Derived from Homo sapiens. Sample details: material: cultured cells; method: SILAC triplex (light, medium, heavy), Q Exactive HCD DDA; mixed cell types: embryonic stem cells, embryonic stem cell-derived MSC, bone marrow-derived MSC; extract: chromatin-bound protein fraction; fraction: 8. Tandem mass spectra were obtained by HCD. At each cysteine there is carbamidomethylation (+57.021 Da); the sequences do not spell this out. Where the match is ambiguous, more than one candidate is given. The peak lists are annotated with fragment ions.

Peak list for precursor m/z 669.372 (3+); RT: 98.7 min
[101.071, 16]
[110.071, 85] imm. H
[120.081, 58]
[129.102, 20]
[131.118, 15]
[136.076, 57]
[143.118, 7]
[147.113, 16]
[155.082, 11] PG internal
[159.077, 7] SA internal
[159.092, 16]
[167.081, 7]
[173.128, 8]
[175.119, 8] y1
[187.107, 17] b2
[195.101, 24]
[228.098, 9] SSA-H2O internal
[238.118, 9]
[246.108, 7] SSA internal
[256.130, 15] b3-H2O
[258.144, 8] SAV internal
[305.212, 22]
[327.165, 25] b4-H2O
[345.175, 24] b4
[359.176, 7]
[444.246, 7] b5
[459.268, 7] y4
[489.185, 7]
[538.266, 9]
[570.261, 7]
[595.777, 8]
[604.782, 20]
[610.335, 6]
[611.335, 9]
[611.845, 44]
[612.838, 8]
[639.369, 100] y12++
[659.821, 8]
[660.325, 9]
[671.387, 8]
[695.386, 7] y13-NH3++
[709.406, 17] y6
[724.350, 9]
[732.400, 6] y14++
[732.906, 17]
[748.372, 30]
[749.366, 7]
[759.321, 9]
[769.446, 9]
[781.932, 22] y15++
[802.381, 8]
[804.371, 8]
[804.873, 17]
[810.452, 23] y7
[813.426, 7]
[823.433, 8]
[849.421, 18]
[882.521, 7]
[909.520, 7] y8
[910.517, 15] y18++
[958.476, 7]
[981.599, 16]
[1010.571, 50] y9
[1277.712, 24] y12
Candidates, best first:
- VSSAVVGEPGITVTHLAVNR (confidence 99%)
Modified residues: none | Theoretical neutral mass: 2005.0956 Da | Matched intensity: 46% | Species: Homo sapiens | Residues whose order the peaks leave open: V1-S2, S3-A4, G7-E8, P9-I11, H15-L16, A17-N19